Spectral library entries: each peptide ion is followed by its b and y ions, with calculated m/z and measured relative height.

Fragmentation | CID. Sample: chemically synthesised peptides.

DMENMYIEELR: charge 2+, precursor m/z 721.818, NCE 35
247.075 7 b2
288.203 10 y2
330.190 1 y5(2+)
376.117 8 b3
417.246 19 y3
477.242 1 y7(2+)
490.160 10 b4
534.263 1 y8(2+)
546.288 75 y4
598.784 15 y9(2+)
621.201 50 b5
659.372 56 y5
664.305 6 y10(2+)
784.264 27 b6
822.436 100 y6
897.348 28 b7
953.476 22 y7
1026.391 12 b8
1067.519 36 y8
1155.433 10 b9
1196.562 19 y9
1268.517 14 b10

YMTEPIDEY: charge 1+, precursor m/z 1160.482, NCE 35
396.159 1 b3
426.151 1 y3
525.201 3 b4
539.235 1 y4
622.254 2 b5
636.288 100 y5
735.338 10 b6
765.330 6 y6
850.365 17 b7
866.378 8 y7
979.408 35 b8
997.418 1 y8

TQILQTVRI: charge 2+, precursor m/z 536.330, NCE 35
230.114 58 b2
288.203 24 y2
343.198 34 b3
365.235 1 y6(2+)
387.271 12 y3
421.777 2 y7(2+)
456.282 21 b4
470.782 100 b8(2+)
485.806 3 y8(2+)
488.319 28 y4
584.340 8 b5
616.378 42 y5
685.388 4 b6
729.462 65 y6
784.456 7 b7
842.546 79 y7
940.557 2 b8
970.604 1 y8

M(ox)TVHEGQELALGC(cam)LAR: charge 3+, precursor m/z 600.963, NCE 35
175.119 2 y1
243.112 1 b4(2+)
246.156 5 y2
249.090 1 b2
260.139 1 y4(2+)
288.650 1 y5(2+)
307.634 1 b5(2+)
345.192 4 y6(2+)
348.159 1 b3
359.240 3 y3
380.710 3 y7(2+)
400.174 1 b7(2+)
437.252 3 y8(2+)
464.695 8 b8(2+)
485.218 1 b4
501.774 2 y9(2+)
519.271 13 y4
521.237 30 b9(2+)
556.756 100 b10(2+)
576.292 72 y5
594.314 5 y11(2+)
613.298 17 b11(2+)
614.260 10 b5
641.808 20 b12(2+)
658.835 1 y12(2+)
671.282 1 b6
689.376 26 y6
721.824 5 b13(2+)
727.364 1 y13(2+)
760.413 14 y7
776.899 1 y14(2+)
778.366 29 b14(2+)
799.340 2 b7
827.422 1 y15(2+)
873.497 1 y8
928.383 4 b8
1002.540 1 y9
1041.467 1 b9
1112.504 5 b10
1316.663 1 y12

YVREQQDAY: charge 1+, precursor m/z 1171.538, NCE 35
368.145 1 y3
419.240 2 b3
496.204 1 y4
548.283 3 b4
624.262 1 y5
676.341 3 b5
753.305 1 y6
804.400 3 b6
909.406 2 y7
919.427 100 b7
990.464 5 b8
1008.474 16 y8

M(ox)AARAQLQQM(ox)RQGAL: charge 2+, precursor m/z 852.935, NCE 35
260.160 2 y3
290.117 7 b3
379.703 2 b7(2+)
388.219 9 y4
410.211 3 y7(2+)
443.732 2 b8(2+)
446.218 7 b4
507.761 16 b9(2+)
517.255 8 b5
544.320 19 y5
630.330 12 y11(2+)
645.314 15 b6
659.329 100 b11(2+)
691.356 43 y6
708.380 29 y12(2+)
743.899 41 y13(2+)
758.398 57 b7
779.418 98 y14(2+)
787.388 70 b14(2+)
819.414 28 y7
886.456 21 b8
947.473 9 y8
1014.515 23 b9
1060.557 10 y9
1161.550 11 b10
1188.615 5 y10
1259.652 43 y11
1317.651 5 b11

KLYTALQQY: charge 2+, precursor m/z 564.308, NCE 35
182.081 21 y1
242.186 7 b2
310.140 38 y2
345.713 3 b6(2+)
405.250 37 b3
409.742 19 b7(2+)
438.198 40 y3
473.771 58 b8(2+)
506.297 23 b4
551.282 26 y4
577.334 38 b5
622.320 17 y5
690.419 100 b6
723.367 38 y6
818.477 97 b7
886.430 12 y7
946.536 73 b8
999.515 1 y8

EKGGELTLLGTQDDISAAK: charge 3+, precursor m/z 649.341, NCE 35
218.150 6 y2
245.155 3 y5(2+)
251.119 1 b5(2+)
258.145 4 b2
289.187 10 y3
315.166 2 b3
358.185 3 b7(2+)
360.182 3 y7(2+)
372.188 4 b4
376.219 33 y4
414.727 30 b8(2+)
424.211 14 y8(2+)
471.269 67 b9(2+)
474.735 34 y9(2+)
489.303 10 y5
499.779 14 b10(2+)
501.230 9 b5
503.246 41 y10(2+)
550.303 51 b11(2+)
559.788 43 y11(2+)
604.330 22 y6
614.314 48 b6
614.333 48 b12(2+)
616.330 27 y12(2+)
666.854 8 y13(2+)
671.846 17 b13(2+)
715.362 19 b7
719.357 74 y7
723.396 6 y14(2+)
729.360 10 b14(2+)
785.902 17 b15(2+)
816.428 7 y16(2+)
828.446 64 b8
829.418 45 b16(2+)
844.939 6 y17(2+)
847.416 48 y8
864.936 7 b17(2+)
900.455 22 b18(2+)
908.986 4 y18(2+)
941.530 40 b9
948.463 29 y9
998.552 12 b10
1005.485 100 y10
1099.599 4 b11
1118.569 11 y11
1227.658 1 b12
1231.653 1 y12
1342.685 1 b13
1457.712 1 b14